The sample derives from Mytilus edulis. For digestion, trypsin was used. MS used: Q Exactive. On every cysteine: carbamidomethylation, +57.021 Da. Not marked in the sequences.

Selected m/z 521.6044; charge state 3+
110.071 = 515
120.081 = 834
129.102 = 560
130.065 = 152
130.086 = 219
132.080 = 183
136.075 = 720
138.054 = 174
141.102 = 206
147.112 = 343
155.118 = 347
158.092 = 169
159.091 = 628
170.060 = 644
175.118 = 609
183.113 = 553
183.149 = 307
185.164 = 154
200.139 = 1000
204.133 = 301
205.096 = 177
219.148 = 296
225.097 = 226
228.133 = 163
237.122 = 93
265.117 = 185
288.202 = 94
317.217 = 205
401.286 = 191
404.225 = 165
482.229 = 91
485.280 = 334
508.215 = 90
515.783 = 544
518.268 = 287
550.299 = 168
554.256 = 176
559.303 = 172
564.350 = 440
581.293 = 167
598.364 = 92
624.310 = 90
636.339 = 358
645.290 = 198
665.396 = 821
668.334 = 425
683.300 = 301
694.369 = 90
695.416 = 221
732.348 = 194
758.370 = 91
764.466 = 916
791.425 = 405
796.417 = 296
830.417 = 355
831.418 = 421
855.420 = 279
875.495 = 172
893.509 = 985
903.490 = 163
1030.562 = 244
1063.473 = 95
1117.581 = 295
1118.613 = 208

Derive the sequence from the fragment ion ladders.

The neutral mass of the precursor (m/z 521.6044, 3+) is 1561.791 Da.

y series, C-terminal residue first, counted from water plus a proton (19.018):
y1 175.118: +156.100 = R
y2 288.202: +113.084 = L/I
y3 401.286: +113.084 = L/I
y4 564.350: +163.064 = Y
y5 665.396: +101.046 = T
y6 764.466: +99.070 = V
y7 893.509: +129.043 = E
y8 1030.562: +137.053 = H
y9 1117.581: +87.019 = S
MH+ - last y ion: 445.22 = a stretch that the mass alone does not identify

Partial sequence: (445.22 Da)SHEVTYLLR. L = Leu or Ile.

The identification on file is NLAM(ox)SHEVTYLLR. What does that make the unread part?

- NLAM(ox): calculated 445.200, observed 445.22
The peptide's calculated mass is 1561.792 Da.

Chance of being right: 99%
Annotated peaks: [(175.118, "y1"), (288.202, "y2"), (401.286, "y3"), (564.350, "y4"), (665.396, "y5"), (764.466, "y6"), (893.509, "y7"), (1030.562, "y8"), (515.783, "y8^2"), (1117.581, "y9"), (559.303, "y9^2"), (668.334, "y11^2"), (228.133, "b2"), (158.092, "y1-17"), (875.495, "y7-18"), (550.299, "y9-18^2"), (624.310, "y10-17^2"), (636.339, "y11-64^2"), (200.139, "a2"), (225.097, "int. SH"), (237.122, "int. TY-28"), (265.117, "int. TY"), (110.071, "imm. H"), (136.075, "imm. Y")]
Probable second peptide in the scan: WPLYM(ox)STK (2+), giving y1 147.112, y4 482.229, y5 645.290, y6 758.370, y7 855.420